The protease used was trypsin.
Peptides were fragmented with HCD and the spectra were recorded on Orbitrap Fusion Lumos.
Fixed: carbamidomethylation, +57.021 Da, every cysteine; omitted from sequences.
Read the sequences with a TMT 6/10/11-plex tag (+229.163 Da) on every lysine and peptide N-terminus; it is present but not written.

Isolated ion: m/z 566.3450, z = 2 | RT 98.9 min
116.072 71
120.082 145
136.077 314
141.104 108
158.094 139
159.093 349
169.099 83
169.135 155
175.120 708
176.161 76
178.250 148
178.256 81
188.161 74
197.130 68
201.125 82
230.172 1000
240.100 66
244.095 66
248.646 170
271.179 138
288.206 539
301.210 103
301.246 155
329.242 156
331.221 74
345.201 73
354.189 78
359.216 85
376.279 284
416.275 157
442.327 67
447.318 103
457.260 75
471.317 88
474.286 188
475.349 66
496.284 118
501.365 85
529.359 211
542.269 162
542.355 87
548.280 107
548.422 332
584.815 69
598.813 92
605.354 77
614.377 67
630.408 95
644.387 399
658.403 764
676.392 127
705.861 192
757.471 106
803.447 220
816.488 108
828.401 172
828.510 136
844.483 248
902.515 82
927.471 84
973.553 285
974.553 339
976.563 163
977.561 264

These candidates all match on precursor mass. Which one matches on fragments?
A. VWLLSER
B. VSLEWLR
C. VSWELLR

B fits best. The matched b and y ions number 4 for A, 9 for B and 6 for C.

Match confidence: 0.99
Fragment matches: intact tag 230.172, b4 658.403, y1 175.120, y2 288.206, W immonium 159.093, b5 844.483, y6 803.447, b3 529.359, y3 474.286, b2 416.275, b1 329.242, a1 301.246, y1-NH3 158.094, y2-NH3 271.179, a5 816.488, a4 630.408, a3 501.365, y3-NH3 457.260